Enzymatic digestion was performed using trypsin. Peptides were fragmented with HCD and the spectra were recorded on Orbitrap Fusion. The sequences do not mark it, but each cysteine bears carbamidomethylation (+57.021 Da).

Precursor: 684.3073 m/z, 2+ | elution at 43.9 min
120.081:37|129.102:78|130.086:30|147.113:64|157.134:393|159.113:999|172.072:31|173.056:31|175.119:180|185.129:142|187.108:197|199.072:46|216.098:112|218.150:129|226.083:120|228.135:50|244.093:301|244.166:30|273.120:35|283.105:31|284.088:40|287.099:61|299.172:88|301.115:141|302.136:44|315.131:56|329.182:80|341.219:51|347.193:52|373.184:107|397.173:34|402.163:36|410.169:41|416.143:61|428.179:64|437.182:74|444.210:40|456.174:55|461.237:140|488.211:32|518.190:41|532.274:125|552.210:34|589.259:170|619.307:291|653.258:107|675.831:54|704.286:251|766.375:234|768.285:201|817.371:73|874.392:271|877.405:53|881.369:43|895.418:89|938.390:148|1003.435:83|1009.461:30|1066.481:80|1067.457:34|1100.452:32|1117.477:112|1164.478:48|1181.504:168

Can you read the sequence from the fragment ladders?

In neutral form, the 2+ precursor at m/z 684.3073 has a mass of 1366.600 Da.

For the y series, read from the C-terminus and start from water plus a proton (19.018):
y1 147.113: +128.095 = K
y2 218.150: +71.037 = A
y3 347.193: +129.043 = E
y4 461.237: +114.044 = N
y5 532.274: +71.037 = A
y6 619.307: +87.033 = S
y7 766.375: +147.068 = F
y8 895.418: +129.043 = E
y9 1009.461: +114.043 = N
y10 1066.481: +57.020 = G
y11 1181.504: +115.023 = D
MH+ exceeds the last y ion by 186.10, corresponding to perhaps S + V (order unknown)

b series (read from the N-terminus; start 1.007, a proton):
b2 187.108: +186.101 = perhaps S + V (order unknown)
b3 302.136: +115.028 = D

Putting the steps together: [gap 186.101]DGNEFSANEAK. This is not a full sequence.

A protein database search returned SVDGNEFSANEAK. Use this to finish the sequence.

186.101: SV, 186.100 by calculation
The whole peptide comes to 1366.600 Da, against 1366.600 measured.

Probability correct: 0.99
Fragment annotation:
| m/z | ion |
|---|---|
| 147.113 | y1 |
| 218.150 | y2 |
| 347.193 | y3 |
| 461.237 | y4 |
| 532.274 | y5 |
| 619.307 | y6 |
| 766.375 | y7 |
| 895.418 | y8 |
| 1009.461 | y9 |
| 1066.481 | y10 |
| 1181.504 | y11 |
| 187.108 | b2 |
| 302.136 | b3 |
| 129.102 | y1-H2O |
| 130.086 | y1-NH3 |
| 329.182 | y3-H2O |
| 444.210 | y4-NH3 |
| 877.405 | y8-H2O |
| 1164.478 | y11-NH3 |
| 456.174 | b5-NH3 |
| 159.113 | a2 |
| 172.072 | int GN |
| 173.056 | int DG |
| 216.098 | int NE-CO |
| 226.083 | int NE-H2O |
| 244.093 | int NE |
| 273.120 | int SAN |
| 283.105 | int GNE-H2O |
| 287.099 | int DGN |
| 301.115 | int GNE |
| 315.131 | int ANE |
| 402.163 | int SANE |
| 416.143 | int DGNE |
| 120.081 | F immonium |
Likely also present: AINEGIDTDM[Oxidation]DR (2+), giving y1 175.119, b2 185.129, b3 299.172, y3 437.182, y4 552.210, y5 653.258, y6 768.285, y7 881.369, y8 938.390